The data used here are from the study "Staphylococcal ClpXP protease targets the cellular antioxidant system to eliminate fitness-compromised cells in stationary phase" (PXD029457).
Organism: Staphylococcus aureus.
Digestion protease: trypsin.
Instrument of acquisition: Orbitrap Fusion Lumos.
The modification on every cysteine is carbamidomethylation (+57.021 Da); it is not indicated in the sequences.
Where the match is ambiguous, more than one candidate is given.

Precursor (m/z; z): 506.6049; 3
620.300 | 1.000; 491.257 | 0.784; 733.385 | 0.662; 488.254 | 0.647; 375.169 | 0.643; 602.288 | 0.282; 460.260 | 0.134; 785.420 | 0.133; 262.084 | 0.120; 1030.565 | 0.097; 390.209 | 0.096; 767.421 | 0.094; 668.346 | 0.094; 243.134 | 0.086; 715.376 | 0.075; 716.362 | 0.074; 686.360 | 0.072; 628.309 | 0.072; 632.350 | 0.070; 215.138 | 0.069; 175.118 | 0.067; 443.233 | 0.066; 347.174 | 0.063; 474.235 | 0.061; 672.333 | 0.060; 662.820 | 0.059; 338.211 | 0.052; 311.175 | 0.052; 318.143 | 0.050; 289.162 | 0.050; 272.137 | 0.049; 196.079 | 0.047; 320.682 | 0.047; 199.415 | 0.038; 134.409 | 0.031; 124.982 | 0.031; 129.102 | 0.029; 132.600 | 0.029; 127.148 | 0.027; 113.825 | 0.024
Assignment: M[+15.9949]NLIPTVIETTNR - 99%
PTMs: oxidation on M1
Calculated monoisotopic mass: 1516.7919 Da
Backbone bonds with an ion: 10 of 12
Protein match: ATP-dependent Clp protease proteolytic subunit (clpP, P63785)
Location: 1-13
Organism: Staphylococcus aureus
Neutral mass: 1516.793 Da
Residues whose order the peaks leave open: M1-N2, P5-T6
Fragment matches: 175.118 y1 | 215.138 internal-IE-CO | 243.134 internal-IE | 262.084 b2 | 272.137 y2-NH3 | 289.162 y2 | 347.174 a3 | 375.169 b3 | 390.209 y3 | 460.260 a4 | 474.235 y4-NH3 | 488.254 b4 | 491.257 y4 | 602.288 y5-H2O | 620.300 y5 | 668.346 b6-H2O | 686.360 b6 | 715.376 y6-H2O | 716.362 y6-NH3 | 733.385 y6 | 785.420 b7